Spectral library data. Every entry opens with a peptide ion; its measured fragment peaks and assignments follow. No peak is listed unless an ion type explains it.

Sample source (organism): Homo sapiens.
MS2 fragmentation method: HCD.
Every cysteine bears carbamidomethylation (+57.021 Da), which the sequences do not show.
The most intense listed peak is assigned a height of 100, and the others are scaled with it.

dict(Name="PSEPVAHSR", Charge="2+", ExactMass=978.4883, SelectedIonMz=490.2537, ions={110.072: (7, "Imm-H"), 157.098: (11, "a2"), 167.082: (28, "b2-H2O"), 169.135: (2, "int. PV-CO"), 175.119: (12, "y1"), 181.108: (1, "int. AH-CO"), 185.093: (13, "b2"), 197.130: (2, "int. PV"), 199.072: (3, "int. SE-H2O"), 209.105: (2, "int. AH"), 217.082: (2, "int. SE"), 262.151: (5, "y2"), 268.165: (1, "int. PVA"), 296.125: (23, "b3-H2O"), 314.137: (7, "b3"), 333.691: (10, "y6 2+"), 382.184: (1, "y3-NH3"), 389.205: (10, "y7-H2O 2+"), 399.211: (9, "y3"), 405.227: (3, "int. PVAH"), 453.225: (1, "y4-NH3"), 470.249: (18, "y4"), 569.318: (9, "y5"), 648.366: (6, "y6-H2O"), 666.370: (100, "y6"), 777.404: (7, "y7-H2O"), 795.415: (13, "y7"), 864.438: (2, "y8-H2O"), 882.446: (27, "y8")})
ID confidence: high, 99%